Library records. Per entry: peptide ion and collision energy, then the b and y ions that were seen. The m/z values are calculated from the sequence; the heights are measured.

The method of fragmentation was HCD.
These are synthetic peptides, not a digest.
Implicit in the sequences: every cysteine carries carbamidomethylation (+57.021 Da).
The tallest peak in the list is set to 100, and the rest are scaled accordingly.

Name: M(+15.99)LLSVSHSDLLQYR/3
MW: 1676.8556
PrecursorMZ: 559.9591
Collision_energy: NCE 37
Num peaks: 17
175.119 31 y1
261.127 17 b2
338.182 6 y2
374.211 12 b3
404.222 3 y6++
466.241 18 y3
516.267 30 y8++
559.783 21 y9++
560.311 14 b5
579.325 27 y4
652.833 13 y11++
692.409 37 y5
709.375 12 y12++
807.436 34 y6
894.468 100 y7
1031.527 19 y8
1118.559 27 y9

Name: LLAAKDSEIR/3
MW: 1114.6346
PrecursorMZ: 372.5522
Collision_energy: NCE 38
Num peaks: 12
175.119 35 y1
227.175 6 b2
288.203 64 y2
374.203 14 y6++
409.722 6 y7++
417.246 5 y3
445.241 3 y8++
504.278 66 y4
619.305 100 y5
747.400 22 y6
818.437 14 y7
889.474 5 y8

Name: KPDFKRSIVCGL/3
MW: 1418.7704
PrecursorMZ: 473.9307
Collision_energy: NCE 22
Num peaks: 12
132.102 21 y1
189.123 25 y2
226.155 3 b2
341.182 4 b3
349.154 16 y3
486.785 6 b8++
536.319 38 b9++
540.305 10 y9++
597.819 2 y10++
616.345 58 b5
644.845 100 b11++
646.345 28 y11++

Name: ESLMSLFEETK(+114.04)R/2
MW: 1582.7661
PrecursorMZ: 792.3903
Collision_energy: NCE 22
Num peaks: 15
175.119 11 y1
330.166 24 b3
417.257 8 y2
461.206 9 b4
518.305 15 y3
627.811 17 y9++
647.347 21 y4
661.323 17 b6
684.353 26 y10++
776.390 46 y5
808.391 9 b7
923.458 100 y6
1036.542 27 y7
1123.574 62 y8
1254.615 22 y9

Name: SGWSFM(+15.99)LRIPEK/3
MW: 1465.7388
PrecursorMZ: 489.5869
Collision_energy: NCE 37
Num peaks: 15
145.061 70 b2
147.113 89 y1
276.155 15 y2
331.140 18 b3
373.208 100 y3
378.242 2 y6++
451.760 22 y7++
486.292 16 y4
525.294 35 y8++
568.810 65 y9++
642.393 32 y5
755.477 55 y6
902.513 43 y7
1049.581 14 y8
1136.613 18 y9

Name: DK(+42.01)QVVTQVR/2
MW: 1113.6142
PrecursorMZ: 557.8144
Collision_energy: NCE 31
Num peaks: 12
175.119 13 y1
274.187 15 y2
286.140 58 b2
402.246 10 y3
414.198 43 b3
500.301 1 y8++
503.294 54 y4
513.267 14 b4
602.362 80 y5
612.335 4 b5
701.430 85 y6
829.489 100 y7

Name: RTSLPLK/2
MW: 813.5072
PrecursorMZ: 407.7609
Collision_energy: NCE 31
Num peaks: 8
147.113 29 y1
260.197 3 y2
278.166 6 b5++
345.188 6 b3
357.250 8 y3
458.272 100 b4
555.325 4 b5
668.409 27 b6

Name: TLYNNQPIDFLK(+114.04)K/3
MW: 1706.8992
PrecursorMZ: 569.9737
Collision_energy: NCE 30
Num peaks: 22
147.113 11 y1
215.139 46 b2
325.205 2 y4++
378.202 8 b3
382.719 2 y5++
389.251 36 y2
487.787 31 y7++
492.245 10 b4
502.335 22 y3
606.288 12 b5
608.838 3 y9++
649.403 32 y4
665.859 3 y10++
734.347 32 b6
747.391 11 y11++
764.430 100 y5
831.400 3 b7
877.514 17 y6
974.567 74 y7
1059.510 1 b9
1102.625 2 y8
1216.668 4 y9

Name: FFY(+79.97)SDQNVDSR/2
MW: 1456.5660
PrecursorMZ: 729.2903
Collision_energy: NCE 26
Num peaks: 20
175.119 7 y1
262.151 39 y2
295.144 38 b2
377.178 36 y3
476.246 17 y4
538.174 48 b3
582.222 3 y9++
590.289 24 y5
625.206 8 b4
655.756 45 y10++
718.348 22 y6
740.233 11 b5
833.375 24 y7
868.291 5 b6
920.407 71 y8
982.334 5 b7
1081.403 8 b8
1163.437 100 y9
1196.430 6 b9
1310.505 6 y10

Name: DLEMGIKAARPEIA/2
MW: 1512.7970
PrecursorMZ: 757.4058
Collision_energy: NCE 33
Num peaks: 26
203.139 7 y2
229.118 100 b2
358.161 89 b3
428.256 16 y8++
429.234 17 y4
484.798 3 y9++
489.201 6 b4
513.309 21 y10++
543.292 6 b10++
546.223 39 b5
578.829 54 y11++
585.336 14 y5
643.350 33 y12++
656.373 44 y6
659.307 6 b6
699.892 19 y13++
712.882 8 b13++
727.410 83 y7
855.505 87 y8
858.439 6 b8
929.476 2 b9
968.589 17 y9
1025.610 58 y10
1085.577 6 b10
1156.651 25 y11
1285.693 6 y12

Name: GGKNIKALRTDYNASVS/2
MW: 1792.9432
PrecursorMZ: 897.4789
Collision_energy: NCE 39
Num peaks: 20
115.050 4 b2
205.118 12 y2
243.145 56 b3
357.188 100 b4
470.272 35 b5
577.836 18 b11++
659.367 14 b12++
669.404 5 b7
716.389 33 b13++
751.907 16 b14++
795.423 7 b15++
938.589 6 b9
1012.469 13 y9
1125.553 18 y10
1154.664 22 b11
1196.591 39 y11
1324.686 42 y12
1431.770 7 b13
1437.770 17 y13
1551.812 9 y14

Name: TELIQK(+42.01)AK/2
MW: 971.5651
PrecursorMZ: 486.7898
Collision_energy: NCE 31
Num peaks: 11
147.113 22 y1
218.150 10 y2
231.098 93 b2
315.203 2 y5++
344.182 23 b3
371.745 2 y6++
388.255 27 y3
516.314 47 y4
629.398 67 y5
742.482 100 y6
871.525 9 y7